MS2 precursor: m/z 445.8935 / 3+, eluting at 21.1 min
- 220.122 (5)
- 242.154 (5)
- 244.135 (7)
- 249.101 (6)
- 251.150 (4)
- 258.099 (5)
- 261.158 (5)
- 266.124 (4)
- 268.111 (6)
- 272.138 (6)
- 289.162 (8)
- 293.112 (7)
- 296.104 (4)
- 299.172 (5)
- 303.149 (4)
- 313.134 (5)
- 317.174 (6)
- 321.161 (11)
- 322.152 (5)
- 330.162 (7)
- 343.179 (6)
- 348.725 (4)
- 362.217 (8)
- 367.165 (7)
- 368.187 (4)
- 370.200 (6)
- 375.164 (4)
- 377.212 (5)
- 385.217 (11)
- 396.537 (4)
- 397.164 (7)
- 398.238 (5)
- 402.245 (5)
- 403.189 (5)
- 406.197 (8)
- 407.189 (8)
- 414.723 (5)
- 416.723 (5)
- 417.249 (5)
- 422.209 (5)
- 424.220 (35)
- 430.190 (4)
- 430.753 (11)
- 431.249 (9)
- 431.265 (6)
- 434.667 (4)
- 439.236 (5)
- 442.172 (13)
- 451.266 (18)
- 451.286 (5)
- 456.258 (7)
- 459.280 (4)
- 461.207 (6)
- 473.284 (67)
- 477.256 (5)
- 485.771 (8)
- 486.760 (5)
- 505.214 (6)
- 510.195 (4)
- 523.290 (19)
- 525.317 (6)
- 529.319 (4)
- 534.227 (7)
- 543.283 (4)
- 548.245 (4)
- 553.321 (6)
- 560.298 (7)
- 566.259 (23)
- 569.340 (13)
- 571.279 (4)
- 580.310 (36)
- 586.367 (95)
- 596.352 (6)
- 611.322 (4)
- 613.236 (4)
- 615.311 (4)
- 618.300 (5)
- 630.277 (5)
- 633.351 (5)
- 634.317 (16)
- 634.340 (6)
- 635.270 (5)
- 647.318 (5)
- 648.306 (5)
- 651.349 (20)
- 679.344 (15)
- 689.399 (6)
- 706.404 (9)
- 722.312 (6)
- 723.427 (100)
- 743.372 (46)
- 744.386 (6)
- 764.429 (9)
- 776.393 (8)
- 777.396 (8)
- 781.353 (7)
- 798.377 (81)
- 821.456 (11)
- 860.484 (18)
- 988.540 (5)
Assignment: DTMQHHLALNR
How sure: confident, 99%
Modifications: none; Calculated monoisotopic mass: 1334.6514 Da; Error: +5.5 ppm; Bond coverage: 8 of 10; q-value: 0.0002; Organism: Homo sapiens; Specificity: one end was not made by the enzyme; Residues whose order the peaks leave open: D1-T2, N10-R11
Fragment annotation: y6 = 723.427 | y5 = 586.367 | y4 = 473.284 | y7 = 860.484 | y5-NH3 = 569.340 | y7++ = 430.753 | y3-NH3 = 385.217 | y6-NH3 = 706.404 | y6++ = 362.217 | y2 = 289.162 | internal MQHH = 534.227 | y4-NH3 = 456.258 | y9++ = 560.298 | internal MQH = 397.164 | y2-NH3 = 272.138 | y3 = 402.245 | y8 = 988.540 | internal ALN = 299.172 | b5 = 613.236

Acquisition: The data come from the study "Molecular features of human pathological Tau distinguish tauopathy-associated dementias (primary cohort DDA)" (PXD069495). The origin of the sample is Homo sapiens. Proteolysis: trypsin. The experiment used timsTOF Pro as its mass spectrometer.